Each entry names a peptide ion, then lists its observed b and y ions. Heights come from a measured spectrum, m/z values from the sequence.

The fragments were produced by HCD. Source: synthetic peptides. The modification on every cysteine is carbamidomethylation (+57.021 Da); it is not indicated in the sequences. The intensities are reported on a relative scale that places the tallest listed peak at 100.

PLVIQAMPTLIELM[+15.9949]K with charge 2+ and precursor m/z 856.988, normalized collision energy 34
147.113 6 y1
211.144 100 b2
294.148 10 y2
310.213 78 b3
407.232 10 y3
423.297 13 b4
536.275 12 y4
551.355 8 b5
622.392 16 b6
649.359 2 y5
753.433 4 b7
762.443 3 y6
960.543 24 y8
1064.617 2 b10
1091.584 9 y9
1162.621 11 y10
1290.680 7 y11
1306.744 1 b12
1403.764 7 y12

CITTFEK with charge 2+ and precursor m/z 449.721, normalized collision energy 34
147.113 44 y1
274.122 13 b2
276.155 32 y2
375.170 7 b3
423.224 49 y3
524.271 24 y4
625.319 100 y5
738.403 10 y6

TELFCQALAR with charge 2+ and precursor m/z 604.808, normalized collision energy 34
175.119 32 y1
231.098 100 b2
246.156 15 y2
344.182 20 b3
359.240 7 y3
359.687 5 y6 2+
430.277 16 y4
433.221 4 y7 2+
558.336 26 y5
718.366 81 y6
865.435 98 y7
963.460 2 b8
978.519 68 y8
1107.562 3 y9

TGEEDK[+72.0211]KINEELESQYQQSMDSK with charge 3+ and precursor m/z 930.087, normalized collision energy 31
147.113 84 y1
159.076 49 b2
175.090 2 y3 2+
234.145 75 y2
288.119 20 b3
349.172 61 y3
412.184 25 y7 2+
417.162 43 b4
430.703 7 b7 2+
480.212 22 y4
544.267 31 b9 2+
567.244 29 y5
608.788 28 b10 2+
673.310 89 b11 2+
695.303 52 y6
722.325 35 y12 2+
732.305 12 b6
794.373 16 b13 2+
823.361 24 y7
851.367 18 y14 2+
860.400 63 b7
901.918 19 b15 2+
973.484 83 b8
986.425 93 y8
1087.527 8 b9
1114.483 5 y9
1201.515 100 y10
1315.592 9 y21 2+
1321.574 5 b22 2+
1330.558 34 y11
1458.696 21 b12
1572.685 2 y13
1587.738 3 b13

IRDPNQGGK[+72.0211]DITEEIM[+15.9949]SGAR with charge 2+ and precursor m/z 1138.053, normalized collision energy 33
175.119 20 y1
270.192 5 b2
303.178 6 y3
385.219 45 b3
390.210 5 y4
650.329 3 y6
724.374 4 b6
1009.462 3 y9
1038.533 2 b9
1122.546 100 y10
1153.560 16 b10
1496.734 3 b13
1625.777 4 b14

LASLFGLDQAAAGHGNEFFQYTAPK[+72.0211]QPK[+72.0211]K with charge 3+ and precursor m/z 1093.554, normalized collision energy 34
147.113 8 y1
185.128 23 b2
272.160 33 b3
347.229 23 y2
385.245 7 b4
435.258 5 y6 2+
444.282 100 y3
572.340 5 y4
772.456 7 y5
869.509 58 y6
940.546 18 y7
1041.594 18 y8
1204.657 9 y9
1332.716 6 y10

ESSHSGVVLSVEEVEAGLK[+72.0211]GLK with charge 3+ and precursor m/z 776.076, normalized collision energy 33
147.113 37 y1
159.113 9 y3 2+
217.082 7 b2
260.197 14 y2
317.218 42 y3
392.185 11 b8 2+
492.243 11 b10 2+
517.334 40 y4
606.299 9 b12 2+
630.419 19 y5
684.295 51 b7
687.440 76 y6
758.477 63 y7
783.363 63 b8
887.520 100 y8
896.447 38 b9
983.479 19 b10
986.588 47 y9
1082.548 15 b11
1115.631 30 y10
1211.590 11 b12
1244.673 21 y11
1340.633 14 b13

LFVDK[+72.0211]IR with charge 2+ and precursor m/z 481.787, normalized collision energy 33
175.119 31 y1
261.160 20 b2
288.203 5 y2
488.319 25 y3
603.346 43 y4
702.414 100 y5
849.483 34 y6

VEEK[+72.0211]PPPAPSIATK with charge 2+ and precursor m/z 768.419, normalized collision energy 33
147.113 6 y1
229.118 18 b2
248.160 1 y2
319.198 2 y3
358.161 10 b3
392.732 1 y8 2+
441.258 15 y9 2+
489.785 19 y10 2+
558.277 7 b4
589.843 1 y11 2+
616.366 12 y6
655.330 1 b5
784.456 18 y8
881.509 36 y9
978.562 100 y10
1178.678 2 y11

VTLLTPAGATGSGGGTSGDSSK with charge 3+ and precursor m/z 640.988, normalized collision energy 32
147.113 62 y1
161.092 6 y3 2+
201.123 64 b2
234.145 19 y2
314.207 4 b3
321.177 20 y3
427.292 32 b4
470.204 100 y11 2+
493.225 17 y5
580.257 26 y6
681.305 4 y7
696.429 10 b7
697.313 24 y17 2+
738.326 8 y8
795.348 33 y9
852.369 57 y10
911.445 40 y21 2+
939.401 27 y11
996.423 33 y12
1097.471 10 y13
1126.610 79 b13
1168.508 5 y14
1225.529 27 y15

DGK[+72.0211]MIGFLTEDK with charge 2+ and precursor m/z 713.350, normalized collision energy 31
147.113 9 y1
173.056 3 b2
262.140 12 y2
373.172 100 b3
391.182 10 y3
405.206 2 y7 2+
492.230 17 y4
504.212 12 b4
605.314 10 y5
617.296 1 b5
674.318 1 b6
752.383 7 y6
809.404 41 y7
821.386 1 b7
922.488 31 y8
934.470 1 b8
1035.518 1 b9
1053.529 26 y9
1253.645 1 y10
1279.588 1 b11

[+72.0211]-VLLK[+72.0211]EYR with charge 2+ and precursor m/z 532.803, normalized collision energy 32
172.097 15 b1
175.119 24 y1
285.181 55 b2
334.174 5 y4 2+
338.182 35 y2
390.716 16 y5 2+
398.265 7 b3
447.258 8 y6 2+
467.225 37 y3
598.381 1 b4
667.341 100 y4
727.424 2 b5
780.425 77 y5
890.487 1 b6
893.509 44 y6

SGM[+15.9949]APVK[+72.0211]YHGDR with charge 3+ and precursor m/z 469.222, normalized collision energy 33
175.119 100 y1
292.096 27 b3
347.167 28 y3
473.741 21 y7 2+
484.226 22 y4
522.267 40 y8 2+
647.290 41 y5
847.406 47 y6
946.474 19 y7

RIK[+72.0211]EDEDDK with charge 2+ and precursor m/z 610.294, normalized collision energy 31
147.113 97 y1
262.140 100 y2
270.192 2 b2
300.179 1 b4 2+
377.167 18 y3
470.309 5 b3
506.209 20 y4
599.351 11 b4
621.236 1 y5
714.378 58 b5
750.279 1 y6
843.421 22 b6
950.395 2 y7
958.448 83 b7
1063.479 4 y8
1073.475 36 b8